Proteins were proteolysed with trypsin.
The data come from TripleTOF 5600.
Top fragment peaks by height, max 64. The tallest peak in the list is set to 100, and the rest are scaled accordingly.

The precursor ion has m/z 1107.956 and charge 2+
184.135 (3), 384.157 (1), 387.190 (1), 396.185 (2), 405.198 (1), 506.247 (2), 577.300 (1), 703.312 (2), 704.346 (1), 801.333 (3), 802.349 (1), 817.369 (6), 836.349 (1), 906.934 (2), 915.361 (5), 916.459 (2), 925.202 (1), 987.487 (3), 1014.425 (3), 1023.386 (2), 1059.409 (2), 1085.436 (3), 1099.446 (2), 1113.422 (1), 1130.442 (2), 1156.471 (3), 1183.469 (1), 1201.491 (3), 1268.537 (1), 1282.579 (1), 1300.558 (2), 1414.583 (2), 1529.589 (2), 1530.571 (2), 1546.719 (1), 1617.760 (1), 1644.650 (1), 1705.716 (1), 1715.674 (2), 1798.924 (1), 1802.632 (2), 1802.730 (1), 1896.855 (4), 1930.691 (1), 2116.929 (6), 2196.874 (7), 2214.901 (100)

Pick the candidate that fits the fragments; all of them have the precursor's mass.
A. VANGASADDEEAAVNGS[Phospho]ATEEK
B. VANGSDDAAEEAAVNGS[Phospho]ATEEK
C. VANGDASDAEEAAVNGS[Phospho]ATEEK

Option A. In terms of matched b and y ions, the counts are 16 for A, 13 for B and 12 for C.

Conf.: 95%
Peaks accounted for:
2214.901  p
817.369  y8-98
915.361  y8
1156.471  y11
1014.425  y9
987.487  y10-98
1201.491  b13
1085.436  y10
801.333  b9
1300.558  b14
1715.674  y16
506.247  y4
1099.446  p-17^2
1414.583  b15
1059.409  b11
703.312  y7-98
1130.442  b12
1529.589  y14
396.185  b5-17
1802.730  y17
387.190  y3-18
1113.422  b12-17
1183.469  b13-18
1282.579  b14-18
405.198  y3
1644.650  y15